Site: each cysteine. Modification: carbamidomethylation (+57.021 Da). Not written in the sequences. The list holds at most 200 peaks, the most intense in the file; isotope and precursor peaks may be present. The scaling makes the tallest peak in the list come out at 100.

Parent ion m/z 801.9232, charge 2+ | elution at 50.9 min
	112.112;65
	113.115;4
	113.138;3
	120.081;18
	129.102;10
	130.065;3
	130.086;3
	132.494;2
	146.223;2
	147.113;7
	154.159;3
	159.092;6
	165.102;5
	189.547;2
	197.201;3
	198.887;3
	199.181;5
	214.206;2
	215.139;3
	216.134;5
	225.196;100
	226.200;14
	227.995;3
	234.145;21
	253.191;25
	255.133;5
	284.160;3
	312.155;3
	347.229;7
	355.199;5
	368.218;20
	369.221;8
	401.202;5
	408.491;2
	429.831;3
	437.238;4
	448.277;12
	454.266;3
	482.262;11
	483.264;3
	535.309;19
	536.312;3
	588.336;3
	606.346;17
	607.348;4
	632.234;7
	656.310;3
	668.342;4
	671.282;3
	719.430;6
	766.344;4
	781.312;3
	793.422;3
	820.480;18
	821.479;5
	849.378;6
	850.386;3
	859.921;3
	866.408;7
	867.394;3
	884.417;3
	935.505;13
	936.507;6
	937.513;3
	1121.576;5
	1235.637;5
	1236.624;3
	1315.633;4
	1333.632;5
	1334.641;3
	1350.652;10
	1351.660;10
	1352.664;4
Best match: [+26.0157]-LLDNWDTLASTLSK (moderate)
Precursor neutral mass: 1601.832 Da
Peak assignments: 112.112 is a1, 113.115 is a1 13C, 129.102 is y1-H2O, 130.086 is y1-NH3, 147.113 is y1, 159.092 is imm. W, 215.139 is int. TL, 216.134 is y2-H2O, 225.196 is a2, 226.200 is a2 13C, 234.145 is y2, 253.191 is b2, 347.229 is y3, 368.218 is b3, 369.221 is b3 13C, 401.202 is int. DTLA, 448.277 is y4, 454.266 is a4, 482.262 is b4, 483.264 is b4 13C, 535.309 is y5, 536.312 is y5 13C, 588.336 is y6-H2O, 606.346 is y6, 607.348 is y6 13C, 668.342 is b5, 719.430 is y7, 766.344 is b6-NH3, 820.480 is y8, 821.479 is y8 13C, 866.408 is b7-H2O, 867.394 is b7-NH3, 884.417 is b7, 935.505 is y9, 936.507 is y9 13C, 937.513 is y9 13C2, 1121.576 is y10, 1235.637 is y11, 1333.632 is y12-NH3, 1334.641 is y12-NH3 13C, 1350.652 is y12, 1351.660 is y12 13C, 1352.664 is y12 13C2

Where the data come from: The sample was sourced from Homo sapiens. Sample conditions: strain: TC-71; material: extracellular vesicles from cell culture medium; health: Ewing sarcoma; medium: IMDM with 10% vesicle-depleted fetal bovine serum; time: 24 h conditioning; extract: RIPA lysate, tryptic digest. The enzyme used for digestion was trypsin. The mass spectrometer used for acquisition was Q Exactive.